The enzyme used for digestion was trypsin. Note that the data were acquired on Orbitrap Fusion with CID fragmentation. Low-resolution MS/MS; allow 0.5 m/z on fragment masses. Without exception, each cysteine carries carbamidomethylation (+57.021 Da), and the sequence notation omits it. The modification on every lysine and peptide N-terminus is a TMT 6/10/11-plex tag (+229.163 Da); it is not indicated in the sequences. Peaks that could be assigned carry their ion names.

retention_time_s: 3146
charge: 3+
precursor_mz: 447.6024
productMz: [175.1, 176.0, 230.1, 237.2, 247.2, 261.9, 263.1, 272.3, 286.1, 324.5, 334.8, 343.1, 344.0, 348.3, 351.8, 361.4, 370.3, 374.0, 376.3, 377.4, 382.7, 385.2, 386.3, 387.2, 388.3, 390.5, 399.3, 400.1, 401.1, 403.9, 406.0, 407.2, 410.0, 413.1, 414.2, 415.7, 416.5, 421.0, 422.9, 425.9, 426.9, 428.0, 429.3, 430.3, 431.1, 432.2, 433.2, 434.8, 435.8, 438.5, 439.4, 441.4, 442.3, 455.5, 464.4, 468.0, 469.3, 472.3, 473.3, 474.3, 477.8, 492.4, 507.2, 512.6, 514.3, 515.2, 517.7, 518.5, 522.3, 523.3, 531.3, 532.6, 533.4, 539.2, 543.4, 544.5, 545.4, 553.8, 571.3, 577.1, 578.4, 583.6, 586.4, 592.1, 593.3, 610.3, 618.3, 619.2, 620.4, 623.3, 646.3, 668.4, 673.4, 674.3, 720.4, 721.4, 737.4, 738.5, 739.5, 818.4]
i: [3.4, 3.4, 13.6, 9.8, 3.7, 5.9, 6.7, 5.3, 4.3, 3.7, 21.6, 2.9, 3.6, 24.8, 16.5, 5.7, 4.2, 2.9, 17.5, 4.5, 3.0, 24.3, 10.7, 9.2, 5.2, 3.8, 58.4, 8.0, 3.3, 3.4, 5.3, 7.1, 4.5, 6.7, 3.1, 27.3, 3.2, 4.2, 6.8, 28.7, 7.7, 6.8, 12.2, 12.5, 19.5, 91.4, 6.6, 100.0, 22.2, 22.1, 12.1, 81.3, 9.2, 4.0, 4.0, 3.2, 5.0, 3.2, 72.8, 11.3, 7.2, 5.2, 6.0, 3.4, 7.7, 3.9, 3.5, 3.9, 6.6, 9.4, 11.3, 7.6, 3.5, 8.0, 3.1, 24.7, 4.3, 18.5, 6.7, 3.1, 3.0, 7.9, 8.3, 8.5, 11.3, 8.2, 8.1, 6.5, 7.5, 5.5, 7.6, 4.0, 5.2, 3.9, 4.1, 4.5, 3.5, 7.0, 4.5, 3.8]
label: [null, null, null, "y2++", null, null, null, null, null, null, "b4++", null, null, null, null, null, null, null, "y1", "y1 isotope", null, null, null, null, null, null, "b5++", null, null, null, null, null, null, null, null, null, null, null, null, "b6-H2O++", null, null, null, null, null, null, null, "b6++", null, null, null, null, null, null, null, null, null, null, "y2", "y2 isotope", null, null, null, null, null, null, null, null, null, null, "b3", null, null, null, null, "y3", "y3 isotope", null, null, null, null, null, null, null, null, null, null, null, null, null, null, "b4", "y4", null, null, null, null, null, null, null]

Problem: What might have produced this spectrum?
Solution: STLHEAPK (prob. 0.98)

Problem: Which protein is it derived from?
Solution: Nuclear receptor corepressor 1 (NCOR1, O75376), residues 1461 to 1468.

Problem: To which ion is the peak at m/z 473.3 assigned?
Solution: The ion y2 accounts for m/z 473.3: the last 2 residues (PK), charge 1+.